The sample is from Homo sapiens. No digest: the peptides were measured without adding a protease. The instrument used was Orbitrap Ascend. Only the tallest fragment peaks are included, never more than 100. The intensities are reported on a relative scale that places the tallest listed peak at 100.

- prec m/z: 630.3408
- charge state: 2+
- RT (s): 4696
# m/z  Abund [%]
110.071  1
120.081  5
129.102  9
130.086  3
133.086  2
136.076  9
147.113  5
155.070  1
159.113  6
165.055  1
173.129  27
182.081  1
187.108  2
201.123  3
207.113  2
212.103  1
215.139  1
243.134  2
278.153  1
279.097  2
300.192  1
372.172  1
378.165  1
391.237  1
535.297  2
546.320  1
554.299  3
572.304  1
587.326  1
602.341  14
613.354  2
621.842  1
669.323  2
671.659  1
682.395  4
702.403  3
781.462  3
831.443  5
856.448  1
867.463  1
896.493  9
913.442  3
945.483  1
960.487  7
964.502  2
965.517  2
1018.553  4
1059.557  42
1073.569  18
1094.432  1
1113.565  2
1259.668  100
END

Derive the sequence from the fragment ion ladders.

Given a precursor m/z of 630.3408 and a charge of 2+, the neutral mass equals 1258.667 Da.

y ladder, read from the C-terminal end, beginning with water plus a proton (19.018):
y1 147.113: +128.095 = K
y2 278.153: +131.040 = M
y3 391.237: +113.084 = L/I
y4 554.299: +163.062 = Y
y5 682.395: +128.096 = K
y6 781.462: +99.067 = V
y7 896.493: +115.031 = D
y8 1059.557: +163.064 = Y
Delta mass, final y ion to intact peptide (MH+): 200.12 = possibly L/I + S, or T + V

Starting from a proton (1.007), the b series reads from the N-terminus:
b2 201.123: +200.116 = possibly L/I + S, or T + V
b? 1113.565: +912.442 = a gap (residues unknown)
From the final b ion to the full peptide (MH+, water subtracted): 128.10 = K

Result: <200.116>YDVKYLMK, incomplete where a mass is shown. Mass does not tell L from I, so L stands for either.

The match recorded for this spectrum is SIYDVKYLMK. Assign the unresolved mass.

200.116 Da is SI, whose residues add up to 200.116.
Calculated mass 1258.663 Da; observed 1258.667 Da.

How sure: 99%
Explained peaks: [(129.102, "y1-H2O"), (130.086, "y1-NH3"), (136.076, "immonium Y"), (147.113, "y1"), (173.129, "a2"), (201.123, "b2"), (278.153, "y2"), (378.165, "internal YDV"), (391.237, "y3"), (554.299, "y4"), (682.395, "y5"), (781.462, "y6"), (896.493, "y7"), (1059.557, "y8"), (1113.565, "b9"), (1259.668, "precursor")]